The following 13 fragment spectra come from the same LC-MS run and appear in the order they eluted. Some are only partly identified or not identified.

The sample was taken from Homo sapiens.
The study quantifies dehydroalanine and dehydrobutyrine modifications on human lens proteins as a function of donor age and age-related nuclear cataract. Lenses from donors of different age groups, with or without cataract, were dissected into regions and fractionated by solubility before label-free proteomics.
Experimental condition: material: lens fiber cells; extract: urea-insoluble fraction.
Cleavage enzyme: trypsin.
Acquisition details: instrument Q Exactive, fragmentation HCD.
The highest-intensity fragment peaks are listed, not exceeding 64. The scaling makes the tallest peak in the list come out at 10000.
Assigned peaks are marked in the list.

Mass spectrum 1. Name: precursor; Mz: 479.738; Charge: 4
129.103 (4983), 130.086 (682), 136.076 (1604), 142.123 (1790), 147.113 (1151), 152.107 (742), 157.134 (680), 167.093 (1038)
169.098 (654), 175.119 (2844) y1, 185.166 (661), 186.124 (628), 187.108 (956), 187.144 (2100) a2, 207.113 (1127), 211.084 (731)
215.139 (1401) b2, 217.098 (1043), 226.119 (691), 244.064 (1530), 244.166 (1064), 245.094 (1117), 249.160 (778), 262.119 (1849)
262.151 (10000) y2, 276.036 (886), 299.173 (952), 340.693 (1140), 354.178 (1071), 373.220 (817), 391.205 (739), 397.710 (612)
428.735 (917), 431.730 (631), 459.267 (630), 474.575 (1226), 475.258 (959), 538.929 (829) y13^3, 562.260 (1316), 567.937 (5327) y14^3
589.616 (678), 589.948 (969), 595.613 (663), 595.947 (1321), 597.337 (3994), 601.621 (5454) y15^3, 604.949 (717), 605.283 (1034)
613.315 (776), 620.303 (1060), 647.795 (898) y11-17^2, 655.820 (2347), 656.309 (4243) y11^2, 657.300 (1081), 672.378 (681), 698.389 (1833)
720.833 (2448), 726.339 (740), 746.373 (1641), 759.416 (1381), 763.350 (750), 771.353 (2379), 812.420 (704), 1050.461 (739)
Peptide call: LTSFRPAAC(+57.02)ANH(+57.02)RDSR
Conf.: very low

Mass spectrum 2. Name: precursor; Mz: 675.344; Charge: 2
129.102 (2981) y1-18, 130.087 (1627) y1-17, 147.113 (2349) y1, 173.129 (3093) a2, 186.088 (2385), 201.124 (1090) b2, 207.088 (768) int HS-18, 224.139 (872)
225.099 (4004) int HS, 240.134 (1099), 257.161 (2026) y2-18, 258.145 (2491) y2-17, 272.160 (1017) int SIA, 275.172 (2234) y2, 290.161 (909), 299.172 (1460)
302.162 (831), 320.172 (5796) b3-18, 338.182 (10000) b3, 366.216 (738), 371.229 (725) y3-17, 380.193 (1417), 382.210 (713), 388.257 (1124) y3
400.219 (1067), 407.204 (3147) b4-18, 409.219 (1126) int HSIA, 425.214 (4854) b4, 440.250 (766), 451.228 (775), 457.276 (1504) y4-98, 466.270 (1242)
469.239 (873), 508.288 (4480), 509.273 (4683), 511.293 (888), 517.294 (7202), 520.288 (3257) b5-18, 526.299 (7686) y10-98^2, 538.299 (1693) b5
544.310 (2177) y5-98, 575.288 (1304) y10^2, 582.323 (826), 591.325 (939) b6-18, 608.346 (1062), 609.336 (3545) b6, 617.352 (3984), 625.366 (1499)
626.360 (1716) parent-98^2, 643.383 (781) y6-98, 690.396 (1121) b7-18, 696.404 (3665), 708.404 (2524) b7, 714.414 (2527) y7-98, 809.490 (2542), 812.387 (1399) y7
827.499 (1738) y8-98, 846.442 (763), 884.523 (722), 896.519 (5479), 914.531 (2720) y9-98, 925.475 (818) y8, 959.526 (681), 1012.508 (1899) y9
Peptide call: SLHSIAVSS(+79.97)IQK
Conf.: moderate
Other possibilities: SLHSIAVS(+79.97)SIQK [very low]
Same sequence; the site is what is uncertain.
From protein: Gap junction alpha-8 protein (GJA8, P48165)

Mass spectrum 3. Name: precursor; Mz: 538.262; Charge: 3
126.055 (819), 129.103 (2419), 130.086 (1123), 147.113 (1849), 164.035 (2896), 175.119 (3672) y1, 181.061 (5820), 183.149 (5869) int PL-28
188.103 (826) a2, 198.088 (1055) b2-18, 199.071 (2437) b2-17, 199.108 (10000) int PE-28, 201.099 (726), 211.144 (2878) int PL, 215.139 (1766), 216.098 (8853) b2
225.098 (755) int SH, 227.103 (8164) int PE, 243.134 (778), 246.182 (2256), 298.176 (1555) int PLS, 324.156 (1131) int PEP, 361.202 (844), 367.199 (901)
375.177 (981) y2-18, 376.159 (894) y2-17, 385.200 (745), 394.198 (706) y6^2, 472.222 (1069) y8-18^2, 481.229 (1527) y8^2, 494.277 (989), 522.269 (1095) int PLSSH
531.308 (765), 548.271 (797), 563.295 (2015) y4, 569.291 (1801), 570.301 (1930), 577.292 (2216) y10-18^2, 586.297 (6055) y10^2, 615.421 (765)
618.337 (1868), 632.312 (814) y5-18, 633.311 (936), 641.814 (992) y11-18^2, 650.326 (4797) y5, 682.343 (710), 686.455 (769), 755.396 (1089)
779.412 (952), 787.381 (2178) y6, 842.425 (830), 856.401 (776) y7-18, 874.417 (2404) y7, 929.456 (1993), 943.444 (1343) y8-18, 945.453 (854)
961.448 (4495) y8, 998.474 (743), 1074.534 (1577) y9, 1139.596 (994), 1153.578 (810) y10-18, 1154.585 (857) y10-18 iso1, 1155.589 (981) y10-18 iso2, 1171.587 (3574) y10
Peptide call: SQPEPLSSHSGLW(+31.99)R
Conf.: high
Matched intensity: 68%
From protein: Transmembrane protein 114 (TMEM114, B3SHH9)
Stretches of unproven order: S1-Q2, P3-E4, G11-W13

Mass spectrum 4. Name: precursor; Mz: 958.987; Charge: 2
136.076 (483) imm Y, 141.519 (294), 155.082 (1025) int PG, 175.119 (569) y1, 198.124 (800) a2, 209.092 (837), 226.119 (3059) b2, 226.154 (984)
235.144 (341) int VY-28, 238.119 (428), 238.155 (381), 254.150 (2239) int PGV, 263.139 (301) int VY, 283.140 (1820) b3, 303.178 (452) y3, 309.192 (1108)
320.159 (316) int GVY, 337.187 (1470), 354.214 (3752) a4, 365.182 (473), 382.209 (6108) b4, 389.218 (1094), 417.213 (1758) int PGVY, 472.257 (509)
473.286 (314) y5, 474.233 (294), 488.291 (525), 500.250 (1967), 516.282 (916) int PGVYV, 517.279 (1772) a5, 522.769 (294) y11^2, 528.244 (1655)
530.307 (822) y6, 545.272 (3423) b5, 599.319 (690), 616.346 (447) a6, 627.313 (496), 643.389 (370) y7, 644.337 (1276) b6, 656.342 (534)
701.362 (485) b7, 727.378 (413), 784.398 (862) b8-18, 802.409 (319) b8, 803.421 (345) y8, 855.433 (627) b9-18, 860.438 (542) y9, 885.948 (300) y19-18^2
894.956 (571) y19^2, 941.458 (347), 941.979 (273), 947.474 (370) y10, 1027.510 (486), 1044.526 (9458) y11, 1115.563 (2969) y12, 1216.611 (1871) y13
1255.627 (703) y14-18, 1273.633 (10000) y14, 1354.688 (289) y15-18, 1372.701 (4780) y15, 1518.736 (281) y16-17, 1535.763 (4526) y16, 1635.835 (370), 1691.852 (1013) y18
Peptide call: (+57.02)-APGVYVGTAPSGC(+57.02)IGGLGAR
Conf.: low

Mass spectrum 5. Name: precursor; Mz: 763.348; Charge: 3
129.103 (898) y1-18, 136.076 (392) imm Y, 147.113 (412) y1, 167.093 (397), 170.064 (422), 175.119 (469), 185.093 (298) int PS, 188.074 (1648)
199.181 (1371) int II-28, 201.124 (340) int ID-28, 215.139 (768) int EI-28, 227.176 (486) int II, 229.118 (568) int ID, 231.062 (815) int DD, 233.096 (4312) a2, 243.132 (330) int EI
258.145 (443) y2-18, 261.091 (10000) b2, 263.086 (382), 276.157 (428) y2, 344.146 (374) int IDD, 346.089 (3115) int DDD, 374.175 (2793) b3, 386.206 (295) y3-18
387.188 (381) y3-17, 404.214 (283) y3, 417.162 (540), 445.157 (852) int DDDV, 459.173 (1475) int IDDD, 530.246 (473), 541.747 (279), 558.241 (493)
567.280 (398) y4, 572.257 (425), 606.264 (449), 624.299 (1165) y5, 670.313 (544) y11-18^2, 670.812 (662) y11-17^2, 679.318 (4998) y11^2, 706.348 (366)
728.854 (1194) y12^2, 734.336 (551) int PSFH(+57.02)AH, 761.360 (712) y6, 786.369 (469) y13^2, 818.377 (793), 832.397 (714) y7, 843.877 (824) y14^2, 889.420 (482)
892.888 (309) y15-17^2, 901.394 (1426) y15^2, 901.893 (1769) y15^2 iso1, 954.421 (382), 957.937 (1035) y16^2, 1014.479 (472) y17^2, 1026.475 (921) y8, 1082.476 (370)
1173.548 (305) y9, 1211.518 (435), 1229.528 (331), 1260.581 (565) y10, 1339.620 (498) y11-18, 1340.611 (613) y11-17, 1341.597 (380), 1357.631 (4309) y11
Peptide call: MEIIDDDVPSFH(+57.02)AHGYQEK
Conf.: low
Other possibilities: MEIIDDDVPSFHAH(+57.02)GYQEK [very low]
Same sequence; the site is what is uncertain.

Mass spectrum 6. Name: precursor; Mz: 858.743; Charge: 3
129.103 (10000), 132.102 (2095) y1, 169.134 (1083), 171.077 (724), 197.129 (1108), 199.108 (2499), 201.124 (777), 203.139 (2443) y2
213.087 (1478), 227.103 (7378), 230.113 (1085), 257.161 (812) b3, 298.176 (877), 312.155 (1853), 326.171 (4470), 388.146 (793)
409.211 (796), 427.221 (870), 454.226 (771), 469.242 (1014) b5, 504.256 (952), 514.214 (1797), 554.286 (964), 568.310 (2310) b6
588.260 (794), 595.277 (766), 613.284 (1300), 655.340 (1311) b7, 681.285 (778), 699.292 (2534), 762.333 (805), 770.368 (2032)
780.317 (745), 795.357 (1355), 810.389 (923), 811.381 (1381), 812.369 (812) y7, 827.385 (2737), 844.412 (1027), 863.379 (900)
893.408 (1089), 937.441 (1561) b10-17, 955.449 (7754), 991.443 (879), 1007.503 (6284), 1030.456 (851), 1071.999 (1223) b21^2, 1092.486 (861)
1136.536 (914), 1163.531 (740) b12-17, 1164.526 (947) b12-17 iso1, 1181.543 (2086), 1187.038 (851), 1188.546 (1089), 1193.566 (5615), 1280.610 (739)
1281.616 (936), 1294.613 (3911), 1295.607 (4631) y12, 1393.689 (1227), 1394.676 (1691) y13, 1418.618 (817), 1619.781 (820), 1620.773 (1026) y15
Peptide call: GAKPDVSNGQPEVTGEPVELNTQAL, carrying an aluminium ion in place of three protons (+23.958 Da) at an undetermined site
Conf.: low

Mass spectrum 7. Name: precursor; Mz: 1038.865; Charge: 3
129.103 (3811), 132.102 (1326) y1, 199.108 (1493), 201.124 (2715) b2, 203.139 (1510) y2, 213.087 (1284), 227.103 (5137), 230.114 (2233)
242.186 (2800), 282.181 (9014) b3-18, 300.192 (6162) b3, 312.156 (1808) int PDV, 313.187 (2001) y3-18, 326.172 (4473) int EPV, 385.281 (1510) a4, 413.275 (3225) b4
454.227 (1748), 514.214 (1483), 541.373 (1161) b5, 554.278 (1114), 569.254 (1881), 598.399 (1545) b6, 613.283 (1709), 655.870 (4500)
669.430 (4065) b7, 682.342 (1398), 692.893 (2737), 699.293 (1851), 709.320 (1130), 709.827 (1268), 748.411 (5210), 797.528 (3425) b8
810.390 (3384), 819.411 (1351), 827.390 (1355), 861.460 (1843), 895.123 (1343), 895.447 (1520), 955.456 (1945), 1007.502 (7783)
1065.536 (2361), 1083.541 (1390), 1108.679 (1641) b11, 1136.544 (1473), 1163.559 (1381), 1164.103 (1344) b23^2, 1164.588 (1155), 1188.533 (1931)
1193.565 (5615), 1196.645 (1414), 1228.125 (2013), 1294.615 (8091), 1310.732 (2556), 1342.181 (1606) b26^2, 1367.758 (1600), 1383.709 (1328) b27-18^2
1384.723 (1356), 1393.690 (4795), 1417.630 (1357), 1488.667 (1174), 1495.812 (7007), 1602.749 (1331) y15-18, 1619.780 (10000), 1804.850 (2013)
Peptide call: LSVLKGAKPDVSNGQPEVTGEPVELNTQAL, carrying an aluminium ion in place of three protons (+23.958 Da) at an undetermined site
Conf.: low

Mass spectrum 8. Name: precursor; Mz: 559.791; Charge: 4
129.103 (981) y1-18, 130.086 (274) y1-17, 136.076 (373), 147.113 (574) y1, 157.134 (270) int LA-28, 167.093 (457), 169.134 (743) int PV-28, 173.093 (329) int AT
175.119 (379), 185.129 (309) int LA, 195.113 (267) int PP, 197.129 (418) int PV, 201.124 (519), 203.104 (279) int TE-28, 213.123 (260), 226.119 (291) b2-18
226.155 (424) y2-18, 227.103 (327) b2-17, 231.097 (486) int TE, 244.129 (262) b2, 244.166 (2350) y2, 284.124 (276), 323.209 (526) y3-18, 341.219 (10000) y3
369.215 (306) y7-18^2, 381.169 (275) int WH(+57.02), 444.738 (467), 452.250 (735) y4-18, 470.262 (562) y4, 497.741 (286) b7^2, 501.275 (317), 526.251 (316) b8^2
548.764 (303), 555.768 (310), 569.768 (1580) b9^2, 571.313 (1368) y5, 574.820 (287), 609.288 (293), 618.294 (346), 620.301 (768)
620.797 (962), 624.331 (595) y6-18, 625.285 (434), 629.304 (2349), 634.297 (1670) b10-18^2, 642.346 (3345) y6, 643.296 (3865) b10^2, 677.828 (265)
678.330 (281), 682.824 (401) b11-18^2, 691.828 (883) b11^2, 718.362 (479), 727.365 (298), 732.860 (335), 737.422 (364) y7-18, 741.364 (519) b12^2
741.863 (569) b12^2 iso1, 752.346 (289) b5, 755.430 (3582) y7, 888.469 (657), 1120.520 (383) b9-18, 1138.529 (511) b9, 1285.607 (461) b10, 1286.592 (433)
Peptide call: DKQWH(+57.02)LEGSFPVLATEPPK
Conf.: moderate

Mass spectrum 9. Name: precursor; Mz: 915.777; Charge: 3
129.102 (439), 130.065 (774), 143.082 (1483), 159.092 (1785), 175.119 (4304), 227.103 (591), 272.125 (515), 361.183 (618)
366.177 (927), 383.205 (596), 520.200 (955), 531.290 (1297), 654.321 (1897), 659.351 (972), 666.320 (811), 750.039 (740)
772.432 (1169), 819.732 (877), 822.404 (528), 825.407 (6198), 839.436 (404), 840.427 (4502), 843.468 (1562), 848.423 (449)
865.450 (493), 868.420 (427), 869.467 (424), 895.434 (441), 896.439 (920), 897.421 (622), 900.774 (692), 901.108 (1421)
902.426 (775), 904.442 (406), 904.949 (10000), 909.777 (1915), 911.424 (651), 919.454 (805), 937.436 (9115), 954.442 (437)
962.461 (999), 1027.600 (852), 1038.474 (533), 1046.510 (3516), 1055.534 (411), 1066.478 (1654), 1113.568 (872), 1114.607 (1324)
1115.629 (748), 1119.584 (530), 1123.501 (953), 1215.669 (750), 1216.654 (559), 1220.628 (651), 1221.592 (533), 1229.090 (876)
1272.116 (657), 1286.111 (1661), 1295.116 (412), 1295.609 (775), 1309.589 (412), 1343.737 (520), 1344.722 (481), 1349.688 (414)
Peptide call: not identified

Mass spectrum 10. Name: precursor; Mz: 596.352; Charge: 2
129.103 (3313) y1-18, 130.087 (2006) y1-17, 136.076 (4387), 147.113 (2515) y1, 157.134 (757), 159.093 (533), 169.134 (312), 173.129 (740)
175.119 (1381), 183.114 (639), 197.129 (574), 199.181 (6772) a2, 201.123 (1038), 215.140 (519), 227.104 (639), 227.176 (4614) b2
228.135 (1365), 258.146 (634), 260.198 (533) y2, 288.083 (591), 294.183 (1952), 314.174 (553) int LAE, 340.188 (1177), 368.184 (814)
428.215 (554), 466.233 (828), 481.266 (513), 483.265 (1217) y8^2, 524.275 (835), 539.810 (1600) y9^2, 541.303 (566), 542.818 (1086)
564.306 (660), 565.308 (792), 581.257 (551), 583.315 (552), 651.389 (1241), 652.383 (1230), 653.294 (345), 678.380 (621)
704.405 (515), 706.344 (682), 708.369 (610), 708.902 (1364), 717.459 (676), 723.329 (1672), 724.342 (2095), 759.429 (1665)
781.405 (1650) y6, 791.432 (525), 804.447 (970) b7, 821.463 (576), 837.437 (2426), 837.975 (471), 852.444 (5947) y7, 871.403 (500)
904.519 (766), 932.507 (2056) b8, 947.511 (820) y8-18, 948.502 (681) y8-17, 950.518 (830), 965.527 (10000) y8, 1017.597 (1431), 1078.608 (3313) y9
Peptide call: ILLAELEQLK with a sodium ion in place of a proton (+21.982 Da); the site is not settled
Conf.: high
From protein: Vimentin (VIM, P08670)

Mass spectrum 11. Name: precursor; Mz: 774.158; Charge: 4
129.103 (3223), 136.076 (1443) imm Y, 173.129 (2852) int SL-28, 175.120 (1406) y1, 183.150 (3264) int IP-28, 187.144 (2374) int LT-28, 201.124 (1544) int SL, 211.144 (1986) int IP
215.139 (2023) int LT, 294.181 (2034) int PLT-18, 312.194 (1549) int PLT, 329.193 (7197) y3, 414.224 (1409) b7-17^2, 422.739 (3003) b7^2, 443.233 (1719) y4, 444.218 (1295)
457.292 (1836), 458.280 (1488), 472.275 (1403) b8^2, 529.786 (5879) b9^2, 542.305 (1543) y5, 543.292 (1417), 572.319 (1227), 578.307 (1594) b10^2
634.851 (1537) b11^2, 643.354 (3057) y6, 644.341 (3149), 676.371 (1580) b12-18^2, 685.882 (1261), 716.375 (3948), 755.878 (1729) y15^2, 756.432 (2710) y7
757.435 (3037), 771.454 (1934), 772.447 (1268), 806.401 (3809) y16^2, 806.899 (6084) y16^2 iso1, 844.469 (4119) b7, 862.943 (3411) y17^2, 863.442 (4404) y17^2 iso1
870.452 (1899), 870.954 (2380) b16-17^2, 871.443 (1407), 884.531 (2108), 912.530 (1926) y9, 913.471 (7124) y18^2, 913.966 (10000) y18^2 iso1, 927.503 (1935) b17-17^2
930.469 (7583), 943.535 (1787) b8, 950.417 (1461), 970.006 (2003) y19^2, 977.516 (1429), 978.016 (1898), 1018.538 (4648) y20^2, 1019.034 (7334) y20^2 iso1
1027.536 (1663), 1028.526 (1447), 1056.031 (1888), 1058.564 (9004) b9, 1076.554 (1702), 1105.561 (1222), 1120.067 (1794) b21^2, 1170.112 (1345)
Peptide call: KYRIPADVDPLTITSSLSSDGVLTVNGPR and a sodium ion in place of a proton (+21.982 Da), position not fixed by the fragments
Conf.: high
From protein: Alpha-crystallin B chain (CRYAB, P02511)

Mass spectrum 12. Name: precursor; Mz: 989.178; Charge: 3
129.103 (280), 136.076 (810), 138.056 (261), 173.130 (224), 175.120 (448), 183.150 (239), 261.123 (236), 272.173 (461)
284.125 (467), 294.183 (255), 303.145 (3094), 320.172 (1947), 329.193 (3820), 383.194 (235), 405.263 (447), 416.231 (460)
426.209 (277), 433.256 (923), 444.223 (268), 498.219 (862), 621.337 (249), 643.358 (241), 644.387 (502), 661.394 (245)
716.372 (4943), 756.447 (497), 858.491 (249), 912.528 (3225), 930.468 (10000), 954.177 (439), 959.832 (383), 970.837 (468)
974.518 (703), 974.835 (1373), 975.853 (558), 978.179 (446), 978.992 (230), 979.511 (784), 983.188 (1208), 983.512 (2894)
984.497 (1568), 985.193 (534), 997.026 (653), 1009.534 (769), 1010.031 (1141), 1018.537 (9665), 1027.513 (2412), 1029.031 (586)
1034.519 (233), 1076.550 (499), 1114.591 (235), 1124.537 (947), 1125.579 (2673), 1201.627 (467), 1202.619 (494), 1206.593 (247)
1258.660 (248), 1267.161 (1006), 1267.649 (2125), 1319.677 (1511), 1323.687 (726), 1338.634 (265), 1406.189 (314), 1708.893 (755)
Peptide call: not identified

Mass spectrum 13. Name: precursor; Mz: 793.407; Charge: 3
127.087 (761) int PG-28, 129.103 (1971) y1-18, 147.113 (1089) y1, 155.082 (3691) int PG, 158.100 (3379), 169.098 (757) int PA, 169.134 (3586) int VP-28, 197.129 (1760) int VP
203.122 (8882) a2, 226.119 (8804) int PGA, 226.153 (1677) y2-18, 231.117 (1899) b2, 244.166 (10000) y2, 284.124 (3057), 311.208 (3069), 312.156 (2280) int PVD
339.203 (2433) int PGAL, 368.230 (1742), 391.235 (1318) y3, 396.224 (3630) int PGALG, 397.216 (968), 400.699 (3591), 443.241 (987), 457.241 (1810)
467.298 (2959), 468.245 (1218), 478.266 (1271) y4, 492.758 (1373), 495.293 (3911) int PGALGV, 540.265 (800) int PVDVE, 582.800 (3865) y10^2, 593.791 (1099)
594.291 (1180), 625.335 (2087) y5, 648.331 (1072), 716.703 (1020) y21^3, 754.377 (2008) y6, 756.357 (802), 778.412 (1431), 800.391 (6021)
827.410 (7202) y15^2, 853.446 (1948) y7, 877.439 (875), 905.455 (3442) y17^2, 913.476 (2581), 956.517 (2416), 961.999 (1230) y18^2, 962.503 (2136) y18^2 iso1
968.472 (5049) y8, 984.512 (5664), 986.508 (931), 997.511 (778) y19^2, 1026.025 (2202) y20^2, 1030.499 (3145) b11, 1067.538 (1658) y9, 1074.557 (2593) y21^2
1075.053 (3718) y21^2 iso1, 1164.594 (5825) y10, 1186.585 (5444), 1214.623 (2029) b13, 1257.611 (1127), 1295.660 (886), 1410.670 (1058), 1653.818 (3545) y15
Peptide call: MVPGALGVPADLAPVDVEFSFPK plus a sodium ion in place of a proton (+21.982 Da), site not determined
Conf.: high
From protein: Periaxin (PRX, Q9BXM0)